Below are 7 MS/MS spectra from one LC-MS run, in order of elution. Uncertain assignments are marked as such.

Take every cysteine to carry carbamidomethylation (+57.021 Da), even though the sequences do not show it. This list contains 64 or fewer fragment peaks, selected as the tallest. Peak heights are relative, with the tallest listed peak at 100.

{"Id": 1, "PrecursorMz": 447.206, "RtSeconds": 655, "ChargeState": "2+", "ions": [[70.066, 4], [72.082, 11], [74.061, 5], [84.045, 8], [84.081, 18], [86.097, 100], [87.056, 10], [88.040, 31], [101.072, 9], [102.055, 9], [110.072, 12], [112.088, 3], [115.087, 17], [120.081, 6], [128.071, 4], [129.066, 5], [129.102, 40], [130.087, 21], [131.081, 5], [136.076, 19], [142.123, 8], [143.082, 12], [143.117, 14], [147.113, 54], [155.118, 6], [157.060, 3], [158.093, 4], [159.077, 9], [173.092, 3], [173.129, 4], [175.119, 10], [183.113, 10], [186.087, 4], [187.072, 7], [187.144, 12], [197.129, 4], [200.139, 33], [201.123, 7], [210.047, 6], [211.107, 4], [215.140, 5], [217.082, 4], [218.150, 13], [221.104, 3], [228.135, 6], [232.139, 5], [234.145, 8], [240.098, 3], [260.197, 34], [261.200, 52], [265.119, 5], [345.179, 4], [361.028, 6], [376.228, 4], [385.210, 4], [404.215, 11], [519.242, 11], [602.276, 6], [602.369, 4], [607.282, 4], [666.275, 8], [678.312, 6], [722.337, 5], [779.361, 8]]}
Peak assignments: none
Plausible peptides: no peptide assigned

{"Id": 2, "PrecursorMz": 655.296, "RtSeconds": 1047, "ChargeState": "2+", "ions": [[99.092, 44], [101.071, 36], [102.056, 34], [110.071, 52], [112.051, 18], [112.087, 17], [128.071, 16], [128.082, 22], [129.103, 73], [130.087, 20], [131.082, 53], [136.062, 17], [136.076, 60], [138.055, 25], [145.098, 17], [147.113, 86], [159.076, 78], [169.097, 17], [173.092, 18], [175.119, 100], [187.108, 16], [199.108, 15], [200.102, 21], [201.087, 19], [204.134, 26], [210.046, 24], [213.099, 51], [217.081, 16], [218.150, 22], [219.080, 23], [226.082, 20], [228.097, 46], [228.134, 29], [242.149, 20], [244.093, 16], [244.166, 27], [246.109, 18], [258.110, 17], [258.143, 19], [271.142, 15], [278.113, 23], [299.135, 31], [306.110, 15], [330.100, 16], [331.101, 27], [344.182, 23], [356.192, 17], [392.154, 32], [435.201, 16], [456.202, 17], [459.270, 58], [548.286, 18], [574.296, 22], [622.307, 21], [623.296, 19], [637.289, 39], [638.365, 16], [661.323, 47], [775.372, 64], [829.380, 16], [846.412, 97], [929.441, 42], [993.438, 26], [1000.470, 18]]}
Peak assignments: 175.119: y1 +R | 459.270: y4 +ANV | 574.296: y5 +D | 661.323: y6 +S | 775.372: y7 +N | 846.412: y8 +A | 993.438: y9 +M[Oxidation] | 159.076: b2 +SA | 246.109: b3 +S | 829.380: y8-17 | 929.441: y9-64 | 228.097: b3-18 | 299.135: b4-18 | 131.082: a2 | 623.296: p-64^2 | 112.087: imm(R-17)
Plausible peptides:
* SASAM[Oxidation]ANSDANVR (prob. 0.99)
Modified residues: oxidation on M5
Chemical formula: C49H84N18O22S
Intensity explained: 37%
Residues whose order the peaks leave open: S1-A2, A10-V12

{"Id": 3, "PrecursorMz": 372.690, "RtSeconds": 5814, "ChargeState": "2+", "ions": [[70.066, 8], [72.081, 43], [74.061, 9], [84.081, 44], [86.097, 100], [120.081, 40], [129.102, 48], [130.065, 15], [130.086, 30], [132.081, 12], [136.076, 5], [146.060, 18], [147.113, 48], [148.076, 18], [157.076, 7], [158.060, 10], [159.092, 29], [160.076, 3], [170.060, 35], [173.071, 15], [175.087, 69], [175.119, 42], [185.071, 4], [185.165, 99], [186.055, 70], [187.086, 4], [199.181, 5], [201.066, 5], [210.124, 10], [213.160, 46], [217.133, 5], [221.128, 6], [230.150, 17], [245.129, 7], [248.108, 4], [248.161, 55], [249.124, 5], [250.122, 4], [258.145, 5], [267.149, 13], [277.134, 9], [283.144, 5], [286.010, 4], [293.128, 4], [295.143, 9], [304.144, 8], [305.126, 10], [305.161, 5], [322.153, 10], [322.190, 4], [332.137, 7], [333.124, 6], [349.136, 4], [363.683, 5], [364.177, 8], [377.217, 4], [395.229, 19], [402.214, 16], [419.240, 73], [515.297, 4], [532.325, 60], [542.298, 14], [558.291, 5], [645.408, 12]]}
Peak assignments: none
Plausible peptides: unknown

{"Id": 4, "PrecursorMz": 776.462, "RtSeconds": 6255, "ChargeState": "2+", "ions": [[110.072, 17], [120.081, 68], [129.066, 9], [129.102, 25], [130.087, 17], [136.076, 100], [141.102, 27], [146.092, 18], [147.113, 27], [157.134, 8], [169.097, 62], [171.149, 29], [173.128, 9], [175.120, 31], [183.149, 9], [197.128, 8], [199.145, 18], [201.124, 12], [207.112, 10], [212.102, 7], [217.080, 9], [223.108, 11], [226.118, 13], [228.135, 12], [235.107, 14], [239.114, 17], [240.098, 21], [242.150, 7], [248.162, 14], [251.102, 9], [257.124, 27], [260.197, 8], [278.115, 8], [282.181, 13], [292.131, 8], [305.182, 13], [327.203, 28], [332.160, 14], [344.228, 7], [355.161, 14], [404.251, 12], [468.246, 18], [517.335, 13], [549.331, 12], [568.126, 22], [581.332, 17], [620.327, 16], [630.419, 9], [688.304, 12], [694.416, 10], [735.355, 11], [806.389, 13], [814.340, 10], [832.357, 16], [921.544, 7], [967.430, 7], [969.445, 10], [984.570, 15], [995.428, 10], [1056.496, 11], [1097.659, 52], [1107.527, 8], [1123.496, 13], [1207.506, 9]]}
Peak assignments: none
Plausible peptides: unassigned

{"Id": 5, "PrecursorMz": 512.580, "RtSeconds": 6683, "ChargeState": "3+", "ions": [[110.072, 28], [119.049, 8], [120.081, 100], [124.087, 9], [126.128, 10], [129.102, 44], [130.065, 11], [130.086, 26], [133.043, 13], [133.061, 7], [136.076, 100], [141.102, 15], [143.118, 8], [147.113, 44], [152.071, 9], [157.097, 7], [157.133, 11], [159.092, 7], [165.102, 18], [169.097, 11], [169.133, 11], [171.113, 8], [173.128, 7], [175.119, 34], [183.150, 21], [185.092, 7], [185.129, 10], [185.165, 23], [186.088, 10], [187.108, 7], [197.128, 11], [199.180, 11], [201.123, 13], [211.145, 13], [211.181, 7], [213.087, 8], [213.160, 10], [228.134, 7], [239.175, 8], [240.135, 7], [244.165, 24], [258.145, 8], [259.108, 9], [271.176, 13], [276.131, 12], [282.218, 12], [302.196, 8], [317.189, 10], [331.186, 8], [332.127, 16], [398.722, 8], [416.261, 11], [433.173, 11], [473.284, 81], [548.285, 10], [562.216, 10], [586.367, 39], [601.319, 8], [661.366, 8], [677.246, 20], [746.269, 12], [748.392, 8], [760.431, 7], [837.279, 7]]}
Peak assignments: none
Plausible peptides: not identified

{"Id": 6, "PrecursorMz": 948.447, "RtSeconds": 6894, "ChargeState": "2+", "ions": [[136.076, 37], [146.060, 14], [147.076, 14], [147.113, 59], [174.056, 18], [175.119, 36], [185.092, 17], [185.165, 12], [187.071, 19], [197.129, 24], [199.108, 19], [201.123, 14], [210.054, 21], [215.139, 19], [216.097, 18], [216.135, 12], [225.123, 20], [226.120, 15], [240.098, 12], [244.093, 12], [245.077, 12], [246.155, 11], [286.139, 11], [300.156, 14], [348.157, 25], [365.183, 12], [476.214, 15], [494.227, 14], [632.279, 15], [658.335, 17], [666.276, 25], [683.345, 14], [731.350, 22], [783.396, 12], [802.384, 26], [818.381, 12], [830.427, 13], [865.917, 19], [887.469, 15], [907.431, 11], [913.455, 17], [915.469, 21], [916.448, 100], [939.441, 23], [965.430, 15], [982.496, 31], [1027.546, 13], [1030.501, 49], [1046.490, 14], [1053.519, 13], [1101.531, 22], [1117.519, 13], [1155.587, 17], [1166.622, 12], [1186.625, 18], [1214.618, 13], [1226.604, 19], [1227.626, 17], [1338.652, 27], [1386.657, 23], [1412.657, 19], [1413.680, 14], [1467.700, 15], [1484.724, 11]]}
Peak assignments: none
Plausible peptides: none found

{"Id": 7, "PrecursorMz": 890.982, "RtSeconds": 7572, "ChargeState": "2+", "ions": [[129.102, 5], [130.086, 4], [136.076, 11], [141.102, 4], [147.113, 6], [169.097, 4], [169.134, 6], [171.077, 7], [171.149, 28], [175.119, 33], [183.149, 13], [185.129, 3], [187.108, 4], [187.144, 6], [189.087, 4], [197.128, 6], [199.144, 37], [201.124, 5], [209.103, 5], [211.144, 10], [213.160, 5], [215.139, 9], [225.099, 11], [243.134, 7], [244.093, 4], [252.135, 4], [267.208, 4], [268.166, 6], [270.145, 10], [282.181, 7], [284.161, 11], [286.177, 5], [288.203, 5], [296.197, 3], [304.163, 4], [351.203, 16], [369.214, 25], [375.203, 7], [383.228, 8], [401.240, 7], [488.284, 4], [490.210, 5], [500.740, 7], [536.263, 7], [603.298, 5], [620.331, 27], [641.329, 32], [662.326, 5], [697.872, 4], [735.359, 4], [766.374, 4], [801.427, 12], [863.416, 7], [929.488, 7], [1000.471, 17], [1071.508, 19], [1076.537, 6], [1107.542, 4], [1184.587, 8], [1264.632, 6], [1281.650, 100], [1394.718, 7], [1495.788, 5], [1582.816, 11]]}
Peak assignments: none
Plausible peptides: not identified

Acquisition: Organisms in this study: Caenorhabditis elegans and Homo sapiens. Protein digestion was performed with trypsin. MS/MS on Q Exactive HF, fragmentation by HCD.